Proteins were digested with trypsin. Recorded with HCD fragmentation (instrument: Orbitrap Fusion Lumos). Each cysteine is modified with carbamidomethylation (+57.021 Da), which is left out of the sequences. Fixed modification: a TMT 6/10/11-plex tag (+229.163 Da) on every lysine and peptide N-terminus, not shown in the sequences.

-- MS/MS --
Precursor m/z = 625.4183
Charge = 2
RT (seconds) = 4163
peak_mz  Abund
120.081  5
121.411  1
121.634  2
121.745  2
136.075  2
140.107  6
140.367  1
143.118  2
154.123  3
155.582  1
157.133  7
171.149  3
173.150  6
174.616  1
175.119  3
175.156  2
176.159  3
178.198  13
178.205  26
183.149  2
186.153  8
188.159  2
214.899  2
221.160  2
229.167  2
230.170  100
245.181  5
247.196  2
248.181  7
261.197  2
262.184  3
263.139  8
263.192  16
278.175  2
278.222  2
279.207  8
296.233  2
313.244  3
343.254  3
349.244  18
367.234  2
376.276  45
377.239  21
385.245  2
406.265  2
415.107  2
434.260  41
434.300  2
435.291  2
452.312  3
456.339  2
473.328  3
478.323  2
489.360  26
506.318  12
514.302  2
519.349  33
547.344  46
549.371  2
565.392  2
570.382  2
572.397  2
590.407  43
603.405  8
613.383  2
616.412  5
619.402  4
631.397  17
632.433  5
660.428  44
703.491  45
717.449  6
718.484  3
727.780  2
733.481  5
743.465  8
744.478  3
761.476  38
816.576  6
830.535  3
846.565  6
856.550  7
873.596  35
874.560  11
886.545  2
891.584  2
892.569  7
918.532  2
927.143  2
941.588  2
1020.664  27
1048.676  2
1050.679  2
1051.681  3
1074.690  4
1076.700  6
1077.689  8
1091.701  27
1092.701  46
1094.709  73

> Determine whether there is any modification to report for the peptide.
No, nothing to report.

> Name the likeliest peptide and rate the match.
FGILTLK
Chance of being right: 0.99

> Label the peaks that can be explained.
120.081 = immonium F; 230.170 = intact tag; 349.244 = a1; 376.276 = y1; 377.239 = b1; 385.245 = internal GILT; 406.265 = a2; 434.260 = b2; 489.360 = y2; 519.349 = a3; 547.344 = b3; 572.397 = y3-H2O; 590.407 = y3; 616.412 = precursor-H2O^2+; 632.433 = a4; 660.428 = b4; 703.491 = y4; 733.481 = a5; 743.465 = b5-H2O; 761.476 = b5; 816.576 = y5; 846.565 = a6; 856.550 = b6-H2O; 873.596 = y6; 874.560 = b6

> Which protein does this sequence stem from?
Leukocyte surface antigen CD47 (Cd47, Q61735), residues 158 to 164.

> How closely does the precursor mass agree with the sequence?
Theory gives m/z 625.4178; the error is then +0.7 ppm.

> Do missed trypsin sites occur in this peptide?
It has none.

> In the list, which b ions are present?
b1, b2, b3, b4, b5 and b6.